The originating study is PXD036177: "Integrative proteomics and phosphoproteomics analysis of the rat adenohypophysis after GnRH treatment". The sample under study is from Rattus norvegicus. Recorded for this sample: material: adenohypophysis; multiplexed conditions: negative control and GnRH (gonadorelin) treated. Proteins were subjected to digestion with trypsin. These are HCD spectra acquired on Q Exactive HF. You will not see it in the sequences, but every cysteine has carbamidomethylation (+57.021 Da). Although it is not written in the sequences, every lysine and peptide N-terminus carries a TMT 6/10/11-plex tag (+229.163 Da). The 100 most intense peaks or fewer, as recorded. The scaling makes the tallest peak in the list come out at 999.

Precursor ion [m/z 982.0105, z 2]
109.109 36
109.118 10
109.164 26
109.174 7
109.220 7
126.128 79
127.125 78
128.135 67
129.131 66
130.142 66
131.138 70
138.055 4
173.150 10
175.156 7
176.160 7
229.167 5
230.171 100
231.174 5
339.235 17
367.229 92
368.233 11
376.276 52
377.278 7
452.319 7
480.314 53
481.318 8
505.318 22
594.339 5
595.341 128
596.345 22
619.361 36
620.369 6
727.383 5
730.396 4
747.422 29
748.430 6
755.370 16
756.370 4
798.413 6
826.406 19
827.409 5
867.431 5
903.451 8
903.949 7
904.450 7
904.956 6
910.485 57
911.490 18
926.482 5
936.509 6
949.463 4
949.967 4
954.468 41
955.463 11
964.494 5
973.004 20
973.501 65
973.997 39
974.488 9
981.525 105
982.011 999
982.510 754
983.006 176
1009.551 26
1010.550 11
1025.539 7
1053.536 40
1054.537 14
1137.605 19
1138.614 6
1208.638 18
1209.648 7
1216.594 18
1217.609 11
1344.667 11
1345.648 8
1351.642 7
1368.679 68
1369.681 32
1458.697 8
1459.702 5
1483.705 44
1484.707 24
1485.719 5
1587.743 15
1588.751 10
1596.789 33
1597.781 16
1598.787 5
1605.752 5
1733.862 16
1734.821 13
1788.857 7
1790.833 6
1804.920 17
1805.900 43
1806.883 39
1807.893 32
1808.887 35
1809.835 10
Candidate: HIDCAQVYQNEK
ID confidence: 99%
Molecular formula: C79[13C]8H137N21[15N]2O26S | Calculated mass: 1962.0035 Da | Error: +1.5 ppm | Intensity explained: 87% | Bonds covered: 11 of 11 | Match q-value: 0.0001 | Residues whose order the peaks leave open: none
Peak assignments:
- y1 +K, 376.276
- y2 +E, 505.318
- y3 +N, 619.361
- y4 +Q, 747.422
- y5 +Y, 910.485
- y6 +V, 1009.551
- y7 +Q, 1137.605
- y8 +A, 1208.638
- y9 +C, 1368.679
- y10 +D, 1483.705
- y11 +I, 1596.789
- b1 +H, 367.229
- b2 +I, 480.314
- b3 +D, 595.341
- b4 +C, 755.370
- b5 +A, 826.406
- b6 +Q, 954.468
- b7 +V, 1053.536
- b8 +Y, 1216.594
- b9 +Q, 1344.667
- b10 +N, 1458.697
- b11 +E, 1587.743
- y4-NH3, 730.396
- y9-NH3, 1351.642
- a1, 339.235
- a2, 452.319
- a5, 798.413
- a7, 1025.539
- precursor-H2O++, 973.004
- precursor-NH3++, 973.501
- precursor++, 982.011
- intact tag, 230.171
- reporter, 126.128
- reporter, 127.125
- reporter, 128.135
- reporter, 129.131
- reporter, 130.142
- reporter, 131.138
- intact tag isotope, 231.174
- b1 isotope, 368.233
- y1 isotope, 377.278
- b2 isotope, 481.318
- b3 isotope, 596.345
- y3 isotope, 620.369
- y4 isotope, 748.430
- b4 isotope, 756.370
- b5 isotope, 827.409
- y5 isotope, 911.490
- b6 isotope, 955.463
- precursor-NH3++ isotope, 973.997
- precursor++ isotope, 982.510
- precursor++ 2nd isotope, 983.006
- y6 isotope, 1010.550
- b7 isotope, 1054.537
- y7 isotope, 1138.614
- y8 isotope, 1209.648
- y9 isotope, 1369.681
- b10 isotope, 1459.702
- y10 isotope, 1484.707
- y10 2nd isotope, 1485.719
- b11 isotope, 1588.751
- y11 isotope, 1597.781
- y11 2nd isotope, 1598.787